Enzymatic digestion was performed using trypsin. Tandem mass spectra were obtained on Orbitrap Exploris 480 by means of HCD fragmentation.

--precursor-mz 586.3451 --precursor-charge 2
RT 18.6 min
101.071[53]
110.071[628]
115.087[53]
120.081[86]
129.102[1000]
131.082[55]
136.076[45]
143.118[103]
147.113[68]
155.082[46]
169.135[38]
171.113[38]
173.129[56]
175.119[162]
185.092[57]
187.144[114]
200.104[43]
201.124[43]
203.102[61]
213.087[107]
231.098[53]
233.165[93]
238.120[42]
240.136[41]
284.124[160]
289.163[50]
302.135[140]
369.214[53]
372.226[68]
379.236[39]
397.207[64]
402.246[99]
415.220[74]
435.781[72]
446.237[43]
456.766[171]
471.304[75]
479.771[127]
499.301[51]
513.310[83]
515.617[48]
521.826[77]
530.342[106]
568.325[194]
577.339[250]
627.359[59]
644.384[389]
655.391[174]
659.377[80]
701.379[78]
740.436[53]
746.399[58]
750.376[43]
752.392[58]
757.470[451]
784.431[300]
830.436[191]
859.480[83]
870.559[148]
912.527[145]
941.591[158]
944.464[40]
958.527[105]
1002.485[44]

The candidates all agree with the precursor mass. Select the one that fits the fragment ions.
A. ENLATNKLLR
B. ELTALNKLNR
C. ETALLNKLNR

It's C: ETALLNKLNR.

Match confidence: very high, 99%
Ion assignments:
mz,ion
757.470,y(6)
644.384,y(5)
577.339,p-H2O 2+
175.119,y(1)
284.124,b(3)-H2O
941.591,y(8)
870.559,y(7)
302.135,b(3)
213.087,b(2)-H2O
530.342,y(4)
402.246,y(3)
513.310,y(4)-NH3
521.826,y(9) 2+
471.304,y(8) 2+
415.220,b(4)
435.781,y(7) 2+
397.207,b(4)-H2O
203.102,a(2)
627.359,y(5)-NH3
231.098,b(2)
740.436,y(6)-NH3
289.163,y(2)
379.236,y(6) 2+
Probably co-isolated: FLKEGVLNPR, 2+, precursor 586.84. Ions: y(4) 499.301, y(6) 655.391, y(7) 784.431, y(8) 912.527